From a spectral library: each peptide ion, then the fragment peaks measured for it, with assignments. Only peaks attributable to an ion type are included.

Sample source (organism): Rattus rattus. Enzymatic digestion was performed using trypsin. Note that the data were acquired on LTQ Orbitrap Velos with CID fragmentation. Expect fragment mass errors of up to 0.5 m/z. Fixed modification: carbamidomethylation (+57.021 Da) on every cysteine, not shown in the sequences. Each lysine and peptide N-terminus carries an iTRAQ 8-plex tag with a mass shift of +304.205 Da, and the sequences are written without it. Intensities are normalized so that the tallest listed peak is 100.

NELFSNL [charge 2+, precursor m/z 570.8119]
246.20	11	y2
316.32	8	y3-NH3
333.30	22	y3
419.37	21	b1
480.34	29	y4
520.37	19	a2
548.33	21	b2
593.38	20	y5
661.46	100	b3
722.50	10	y6
808.56	96	b4
877.61	7	b5-H2O
895.58	26	b5
992.60	9	b6-NH3
1009.64	34	b6
Match confidence: high, 99%